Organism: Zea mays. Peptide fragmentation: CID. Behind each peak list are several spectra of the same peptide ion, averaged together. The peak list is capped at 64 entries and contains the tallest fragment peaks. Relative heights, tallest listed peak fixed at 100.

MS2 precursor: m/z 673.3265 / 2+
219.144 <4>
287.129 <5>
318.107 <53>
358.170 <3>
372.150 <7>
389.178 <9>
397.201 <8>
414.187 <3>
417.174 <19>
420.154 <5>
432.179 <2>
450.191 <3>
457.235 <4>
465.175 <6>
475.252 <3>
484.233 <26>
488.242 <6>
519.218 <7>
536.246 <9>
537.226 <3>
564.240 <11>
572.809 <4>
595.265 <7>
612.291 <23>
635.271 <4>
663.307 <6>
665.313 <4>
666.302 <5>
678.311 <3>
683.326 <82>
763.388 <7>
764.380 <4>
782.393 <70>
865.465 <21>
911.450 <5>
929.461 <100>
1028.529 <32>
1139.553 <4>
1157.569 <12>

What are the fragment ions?
int(AQS) 287.129; b3 318.107; a4 389.178; y3 397.201; b4 417.174; int(AQSY) 450.191; int(EVFV) 475.252; y4 484.233; a5 536.246; b5 564.240; y5-NH3 595.265; y5 612.291; b6 663.307; y6-H2O 665.313; y6-NH3 666.302; y6 683.326; y7-H2O 764.380; y7 782.393; y8-H2O 911.450; y8 929.461; y9 1028.529; y10-H2O 1139.553; y10 1157.569

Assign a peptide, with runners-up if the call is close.
* GMEVFVAQSYSK | almost certain

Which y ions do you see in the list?
y3, y4, y5, y6, y7, y8, y9 and y10.

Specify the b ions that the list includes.
b3, b4, b5 and b6.

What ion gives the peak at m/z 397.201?
The peak at m/z 397.201 belongs to y3, i.e. the last 3 residues (YSK), charge 1+.

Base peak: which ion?
That peak, m/z 929.461, is y8: the last 8 residues (FVAQSYSK), charge 1+.